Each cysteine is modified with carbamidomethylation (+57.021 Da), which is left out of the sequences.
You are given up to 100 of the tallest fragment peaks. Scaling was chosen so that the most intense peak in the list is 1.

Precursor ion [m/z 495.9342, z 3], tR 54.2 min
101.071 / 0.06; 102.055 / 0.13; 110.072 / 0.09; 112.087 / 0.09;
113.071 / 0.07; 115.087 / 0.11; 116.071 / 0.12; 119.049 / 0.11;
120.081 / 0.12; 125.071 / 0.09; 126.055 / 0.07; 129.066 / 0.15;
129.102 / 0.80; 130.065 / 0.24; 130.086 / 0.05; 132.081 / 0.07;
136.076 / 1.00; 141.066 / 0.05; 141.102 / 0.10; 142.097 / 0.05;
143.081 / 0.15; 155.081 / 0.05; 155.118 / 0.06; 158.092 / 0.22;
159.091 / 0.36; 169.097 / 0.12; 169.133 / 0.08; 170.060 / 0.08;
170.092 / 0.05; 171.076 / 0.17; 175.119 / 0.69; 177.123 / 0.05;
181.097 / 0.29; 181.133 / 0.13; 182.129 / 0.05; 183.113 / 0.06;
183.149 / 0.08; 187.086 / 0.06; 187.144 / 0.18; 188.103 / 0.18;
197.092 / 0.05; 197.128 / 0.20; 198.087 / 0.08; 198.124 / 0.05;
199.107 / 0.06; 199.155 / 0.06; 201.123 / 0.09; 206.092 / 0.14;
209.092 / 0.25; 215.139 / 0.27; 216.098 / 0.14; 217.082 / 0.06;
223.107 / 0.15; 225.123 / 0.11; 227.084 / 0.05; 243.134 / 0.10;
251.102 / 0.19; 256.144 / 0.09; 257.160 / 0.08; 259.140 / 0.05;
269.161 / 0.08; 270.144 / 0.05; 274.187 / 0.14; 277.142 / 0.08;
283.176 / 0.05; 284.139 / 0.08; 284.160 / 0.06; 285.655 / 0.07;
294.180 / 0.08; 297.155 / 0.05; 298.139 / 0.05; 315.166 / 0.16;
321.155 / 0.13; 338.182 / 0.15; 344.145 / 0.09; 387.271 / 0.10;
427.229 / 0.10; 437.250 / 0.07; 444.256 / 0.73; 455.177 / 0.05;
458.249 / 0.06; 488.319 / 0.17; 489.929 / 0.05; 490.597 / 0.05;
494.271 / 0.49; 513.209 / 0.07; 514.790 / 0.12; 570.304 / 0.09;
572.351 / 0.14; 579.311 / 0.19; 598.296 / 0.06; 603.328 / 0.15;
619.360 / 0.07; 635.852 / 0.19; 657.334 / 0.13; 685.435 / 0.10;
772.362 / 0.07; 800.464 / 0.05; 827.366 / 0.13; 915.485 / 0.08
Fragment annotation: y1 = 175.119; y4 = 444.256; y5 = 572.351; y6 = 685.435; y7 = 800.464; y8 = 915.485; y8++ = 458.249; y9++ = 514.790; y10++ = 579.311; y11++ = 635.852; b2 = 216.098; b10++ = 570.304; y1-NH3 = 158.092; y2-NH3 = 259.140; y4-NH3 = 427.229; b2-H2O = 198.087; a2 = 188.103; prec-H2O+++ = 489.929; internal-PAT = 270.144; internal-LDD = 344.145; immonium E = 102.055; immonium R-NH3 = 112.087
Interpretation: NTIELDDLKPATR
Confidence: confident
Formula: C63H108N18O23 | Calculated mass: 1484.7835 Da | Precursor mass error: -1.8 ppm | Matched intensity: 26% | Bonds covered: 10 of 12 | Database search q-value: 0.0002 | Precursor neutral mass: 1484.781 Da | Residues whose order the peaks leave open: N1-T2, A11-T12

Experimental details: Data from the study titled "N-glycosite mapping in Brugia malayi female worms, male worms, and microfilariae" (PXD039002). Taxonomy: Brugia malayi. The sample: material: microfilariae; time: microfilariae; treatment: PNGase F deglycosylation in 18O water; extract: total tryptic peptides (no enrichment). The protein sample was treated with trypsin for digestion. MS2 spectra: HCD, acquired on Q Exactive.